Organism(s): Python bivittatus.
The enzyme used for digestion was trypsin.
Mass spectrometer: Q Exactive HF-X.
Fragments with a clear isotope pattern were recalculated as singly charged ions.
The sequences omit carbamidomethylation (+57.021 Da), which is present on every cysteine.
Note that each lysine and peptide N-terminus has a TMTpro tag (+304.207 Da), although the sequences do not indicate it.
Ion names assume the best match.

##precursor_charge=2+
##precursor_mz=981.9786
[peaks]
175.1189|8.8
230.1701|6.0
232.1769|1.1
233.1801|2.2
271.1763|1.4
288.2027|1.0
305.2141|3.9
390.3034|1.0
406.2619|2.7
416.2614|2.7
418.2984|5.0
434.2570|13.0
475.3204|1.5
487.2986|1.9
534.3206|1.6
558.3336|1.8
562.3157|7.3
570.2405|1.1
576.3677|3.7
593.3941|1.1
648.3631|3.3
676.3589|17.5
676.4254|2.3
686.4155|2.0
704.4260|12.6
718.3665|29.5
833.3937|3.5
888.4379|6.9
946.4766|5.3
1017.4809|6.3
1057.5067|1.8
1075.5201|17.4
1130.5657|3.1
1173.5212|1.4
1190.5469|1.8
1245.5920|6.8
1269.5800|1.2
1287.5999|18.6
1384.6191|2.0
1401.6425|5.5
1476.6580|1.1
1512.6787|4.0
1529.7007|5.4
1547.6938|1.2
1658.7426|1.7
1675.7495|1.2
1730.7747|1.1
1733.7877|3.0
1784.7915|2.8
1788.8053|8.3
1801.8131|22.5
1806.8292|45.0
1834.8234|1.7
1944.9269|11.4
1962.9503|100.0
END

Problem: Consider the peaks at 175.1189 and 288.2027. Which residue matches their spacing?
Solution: Delta = 113.0838; match: leucine or isoleucine (L/I) (residue mass 113.0841).

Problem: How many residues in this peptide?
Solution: Residue count: 15.

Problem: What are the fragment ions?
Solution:
- y1 +R, 175.1189
- y2 +I, 288.2027
- y4 +GA, 416.2614
- y5 +A, 487.2986
- y6 +A, 558.3336
- y7 +C, 718.3665
- y8 +D, 833.3937
- y9 +L, 946.4766
- y10 +E, 1075.5201
- y11 +D, 1190.5469
- y12 +P, 1287.5999
- y13 +N, 1401.6425
- y14 +Q, 1529.7007
- b1 +E, 434.2570
- b2 +Q, 562.3157
- b3 +N, 676.3589
- b5 +PD, 888.4379
- b6 +E, 1017.4809
- b7 +L, 1130.5657
- b8 +D, 1245.5920
- b10 +CA, 1476.6580
- b11 +A, 1547.6938
- b13 +GA, 1675.7495
- y2-NH3, 271.1763
- y10-H2O, 1057.5067
- y11-NH3, 1173.5212
- y12-H2O, 1269.5800
- y13-NH3, 1384.6191
- y14-NH3, 1512.6787
- b13-NH3, 1658.7426
- a1, 406.2619
- a2, 534.3206
- a3, 648.3631
- p, 1962.9503
- internal-PDELD, 570.2405
- cleaved tag, 305.2141

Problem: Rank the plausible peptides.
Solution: EQNPDELDCAAGAIR
Est. probability: 0.99